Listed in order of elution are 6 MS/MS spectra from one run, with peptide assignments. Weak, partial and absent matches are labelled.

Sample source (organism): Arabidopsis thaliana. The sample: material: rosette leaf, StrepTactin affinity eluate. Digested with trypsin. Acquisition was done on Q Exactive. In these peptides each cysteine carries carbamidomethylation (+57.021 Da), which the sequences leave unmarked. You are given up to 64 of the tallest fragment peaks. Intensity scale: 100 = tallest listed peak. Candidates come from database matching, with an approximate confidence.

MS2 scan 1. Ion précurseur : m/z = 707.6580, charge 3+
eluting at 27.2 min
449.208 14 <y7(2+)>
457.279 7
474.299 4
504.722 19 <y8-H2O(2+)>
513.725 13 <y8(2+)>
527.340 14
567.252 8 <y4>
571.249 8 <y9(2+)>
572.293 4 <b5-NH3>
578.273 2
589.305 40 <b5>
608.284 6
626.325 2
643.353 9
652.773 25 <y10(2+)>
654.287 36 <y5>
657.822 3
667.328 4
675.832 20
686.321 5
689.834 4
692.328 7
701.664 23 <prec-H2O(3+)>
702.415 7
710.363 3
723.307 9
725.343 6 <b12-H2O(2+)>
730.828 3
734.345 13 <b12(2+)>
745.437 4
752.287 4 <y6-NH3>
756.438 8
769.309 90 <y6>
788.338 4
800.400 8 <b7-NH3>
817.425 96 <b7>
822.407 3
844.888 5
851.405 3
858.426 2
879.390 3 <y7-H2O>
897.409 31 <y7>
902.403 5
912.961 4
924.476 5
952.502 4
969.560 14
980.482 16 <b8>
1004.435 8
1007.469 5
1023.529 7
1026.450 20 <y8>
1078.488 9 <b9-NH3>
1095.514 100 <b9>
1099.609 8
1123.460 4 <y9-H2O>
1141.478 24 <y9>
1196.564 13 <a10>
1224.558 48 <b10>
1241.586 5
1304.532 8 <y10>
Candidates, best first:
1. RIGFDLDYDEKDSS(+27.99)YNR	0.80
Measured neutral mass: 2119.952 Da

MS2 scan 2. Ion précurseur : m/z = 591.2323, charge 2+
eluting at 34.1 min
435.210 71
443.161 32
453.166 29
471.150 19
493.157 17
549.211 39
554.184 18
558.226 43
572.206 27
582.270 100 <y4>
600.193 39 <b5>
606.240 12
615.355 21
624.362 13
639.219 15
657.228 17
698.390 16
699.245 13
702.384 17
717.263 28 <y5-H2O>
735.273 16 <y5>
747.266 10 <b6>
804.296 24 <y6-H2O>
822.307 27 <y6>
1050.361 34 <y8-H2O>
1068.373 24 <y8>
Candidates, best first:
1. LDMSEFMER plus an aluminium ion in place of three protons (+23.958 Da), site not determined	0.90
Measured neutral mass: 1180.450 Da

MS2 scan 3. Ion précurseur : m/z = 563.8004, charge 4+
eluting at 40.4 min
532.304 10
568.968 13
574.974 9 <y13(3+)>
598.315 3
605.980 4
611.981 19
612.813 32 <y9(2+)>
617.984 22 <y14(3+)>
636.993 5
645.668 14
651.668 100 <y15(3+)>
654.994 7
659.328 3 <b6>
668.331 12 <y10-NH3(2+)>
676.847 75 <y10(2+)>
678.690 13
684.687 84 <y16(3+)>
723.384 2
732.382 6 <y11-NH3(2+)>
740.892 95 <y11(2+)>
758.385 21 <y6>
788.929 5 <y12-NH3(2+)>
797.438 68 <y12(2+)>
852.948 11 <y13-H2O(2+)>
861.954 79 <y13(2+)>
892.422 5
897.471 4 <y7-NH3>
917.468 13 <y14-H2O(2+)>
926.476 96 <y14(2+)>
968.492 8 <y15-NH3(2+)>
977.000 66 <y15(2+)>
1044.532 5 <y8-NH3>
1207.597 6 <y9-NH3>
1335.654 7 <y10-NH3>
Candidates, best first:
1. SLVTEELKQYFRPEFLN(-17.03)R	0.65
Measured neutral mass: 2251.172 Da

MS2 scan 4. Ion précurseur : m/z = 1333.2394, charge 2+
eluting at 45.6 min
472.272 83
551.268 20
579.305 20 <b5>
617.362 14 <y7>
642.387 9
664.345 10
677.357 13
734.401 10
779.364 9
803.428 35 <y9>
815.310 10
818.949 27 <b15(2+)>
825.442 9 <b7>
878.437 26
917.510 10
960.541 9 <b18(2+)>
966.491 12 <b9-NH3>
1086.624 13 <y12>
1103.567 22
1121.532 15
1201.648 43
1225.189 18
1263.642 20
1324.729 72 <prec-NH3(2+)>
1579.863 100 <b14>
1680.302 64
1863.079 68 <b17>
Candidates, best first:
1. RLGHN(+0.98)FVGTEQILLGLIGEGTGIAAK	0.85
Error: +1.6 ppm
Measured neutral mass: 2664.464 Da

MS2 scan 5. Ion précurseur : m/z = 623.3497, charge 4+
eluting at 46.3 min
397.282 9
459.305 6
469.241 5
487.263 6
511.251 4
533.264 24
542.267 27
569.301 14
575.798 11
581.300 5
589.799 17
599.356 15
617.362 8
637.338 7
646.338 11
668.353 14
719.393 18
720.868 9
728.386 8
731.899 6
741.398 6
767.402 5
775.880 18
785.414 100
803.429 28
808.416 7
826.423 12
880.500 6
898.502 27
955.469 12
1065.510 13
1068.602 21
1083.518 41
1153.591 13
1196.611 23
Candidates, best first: none found
Measured neutral mass: 2489.370 Da

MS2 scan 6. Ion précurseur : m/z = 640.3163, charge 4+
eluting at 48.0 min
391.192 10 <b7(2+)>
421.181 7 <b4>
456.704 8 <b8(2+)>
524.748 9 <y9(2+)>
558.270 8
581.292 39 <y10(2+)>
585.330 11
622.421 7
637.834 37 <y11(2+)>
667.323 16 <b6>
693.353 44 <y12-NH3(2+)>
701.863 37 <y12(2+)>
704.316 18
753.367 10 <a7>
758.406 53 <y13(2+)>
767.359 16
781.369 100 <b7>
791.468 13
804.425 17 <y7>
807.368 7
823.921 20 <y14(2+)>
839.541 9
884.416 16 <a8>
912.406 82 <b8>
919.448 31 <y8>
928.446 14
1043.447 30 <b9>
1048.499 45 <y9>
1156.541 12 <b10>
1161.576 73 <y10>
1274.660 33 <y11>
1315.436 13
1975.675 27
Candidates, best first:
1. AHPDVFNMMLQILEDGRLTDS(+27.99)K	0.50
2. AHPDVFNMMLQILEDGRLT(+27.99)DSK	0.40
These differ only in where the modification sits.
Measured neutral mass: 2557.236 Da